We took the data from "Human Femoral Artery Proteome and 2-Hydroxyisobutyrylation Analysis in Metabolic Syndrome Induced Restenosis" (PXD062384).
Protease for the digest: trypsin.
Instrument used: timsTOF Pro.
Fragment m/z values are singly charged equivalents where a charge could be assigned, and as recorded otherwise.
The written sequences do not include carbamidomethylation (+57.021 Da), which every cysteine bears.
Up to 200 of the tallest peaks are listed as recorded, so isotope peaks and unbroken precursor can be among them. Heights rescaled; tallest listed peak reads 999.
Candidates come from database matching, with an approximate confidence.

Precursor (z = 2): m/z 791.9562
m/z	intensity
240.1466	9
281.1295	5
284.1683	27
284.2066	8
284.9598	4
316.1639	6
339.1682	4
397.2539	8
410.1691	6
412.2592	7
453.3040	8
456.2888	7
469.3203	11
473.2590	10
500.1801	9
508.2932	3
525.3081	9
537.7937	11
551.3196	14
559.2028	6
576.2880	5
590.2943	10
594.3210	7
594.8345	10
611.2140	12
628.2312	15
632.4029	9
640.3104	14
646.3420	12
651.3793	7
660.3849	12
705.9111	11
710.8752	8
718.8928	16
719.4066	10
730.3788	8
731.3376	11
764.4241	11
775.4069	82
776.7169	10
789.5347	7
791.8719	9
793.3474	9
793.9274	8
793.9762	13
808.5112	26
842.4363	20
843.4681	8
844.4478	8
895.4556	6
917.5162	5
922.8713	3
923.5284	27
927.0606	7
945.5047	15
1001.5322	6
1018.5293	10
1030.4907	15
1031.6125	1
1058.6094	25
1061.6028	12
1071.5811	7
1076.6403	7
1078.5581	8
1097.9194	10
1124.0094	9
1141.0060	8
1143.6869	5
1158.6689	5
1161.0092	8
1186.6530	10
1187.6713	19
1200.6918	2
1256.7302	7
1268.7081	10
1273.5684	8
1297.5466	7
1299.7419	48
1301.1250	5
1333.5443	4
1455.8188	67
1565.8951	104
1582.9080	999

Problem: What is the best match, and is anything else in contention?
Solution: RVQLYDLGLQIHK 99%

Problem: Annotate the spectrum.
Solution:
* 284.1683 = y2
* 397.2539 = y3
* 473.2590 = b8^2
* 508.2932 = y4-NH3
* 525.3081 = y4
* 660.3849 = b5
* 718.8928 = b12^2
* 775.4069 = b6
* 808.5112 = y7
* 917.5162 = a8
* 923.5284 = y8
* 945.5047 = b8
* 1058.6094 = b9
* 1186.6530 = b10
* 1299.7419 = b11
* 1582.9080 = precursor

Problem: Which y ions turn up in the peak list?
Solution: y2, y3, y4, y7 and y8.

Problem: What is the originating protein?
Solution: Lipopolysaccharide-binding protein (LBP, P18428), residues 455 to 467.

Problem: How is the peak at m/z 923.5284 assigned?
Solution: That peak, m/z 923.5284, is y8: the last 8 residues (DLGLQIHK), charge 1+.

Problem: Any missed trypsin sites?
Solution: Yes: after R1 (1 in all).